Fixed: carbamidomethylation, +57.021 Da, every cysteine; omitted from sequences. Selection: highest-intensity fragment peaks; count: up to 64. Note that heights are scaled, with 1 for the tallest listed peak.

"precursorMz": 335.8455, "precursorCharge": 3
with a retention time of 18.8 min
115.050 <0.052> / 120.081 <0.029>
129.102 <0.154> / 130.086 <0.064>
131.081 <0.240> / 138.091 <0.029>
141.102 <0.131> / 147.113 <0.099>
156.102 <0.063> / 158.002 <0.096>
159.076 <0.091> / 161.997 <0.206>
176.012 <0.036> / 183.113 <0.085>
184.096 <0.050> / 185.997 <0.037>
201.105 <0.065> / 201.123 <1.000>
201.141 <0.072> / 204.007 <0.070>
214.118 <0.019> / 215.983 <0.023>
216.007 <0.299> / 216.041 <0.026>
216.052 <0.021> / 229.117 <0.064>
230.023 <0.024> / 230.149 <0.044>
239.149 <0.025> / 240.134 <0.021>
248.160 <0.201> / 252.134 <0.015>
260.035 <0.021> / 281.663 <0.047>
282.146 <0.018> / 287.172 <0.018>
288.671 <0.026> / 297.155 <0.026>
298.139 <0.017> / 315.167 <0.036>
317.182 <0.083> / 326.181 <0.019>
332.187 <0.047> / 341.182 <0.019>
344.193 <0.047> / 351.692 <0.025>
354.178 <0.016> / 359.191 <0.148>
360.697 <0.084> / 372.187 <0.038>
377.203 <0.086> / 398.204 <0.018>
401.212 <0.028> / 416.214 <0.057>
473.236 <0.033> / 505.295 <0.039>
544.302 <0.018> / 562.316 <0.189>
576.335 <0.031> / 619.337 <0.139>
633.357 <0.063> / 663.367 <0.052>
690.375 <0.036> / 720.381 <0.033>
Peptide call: DLSAK[GG]ETK
Match confidence: confident, 99%
Other candidates: none in contention
Monoisotopic mass: 1004.5138 Da
Error: +0.8 ppm
Matched intensity: 43%
Source protein: Parvalbumin alpha (Pvalb, P32848)
Organism: Mus musculus
Explained peaks:
129.102 → y1-H2O+
130.086 → y1-NH3+
147.113 → y1+
201.123 → a2+
229.117 → b2+
230.149 → y2-H2O+
248.160 → y2+
298.139 → b3-H2O+
315.167 → b5++
359.191 → y3-H2O+
377.203 → y3+
401.212 → internal SAK[GG]
473.236 → internal K[GG]ET
619.337 → y4+
690.375 → y5+

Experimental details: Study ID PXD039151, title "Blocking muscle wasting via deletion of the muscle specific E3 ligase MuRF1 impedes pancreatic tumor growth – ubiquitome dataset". Sample: Mus musculus. The proteins were cleaved with trypsin. Recorded with HCD fragmentation (instrument: Orbitrap Fusion Lumos).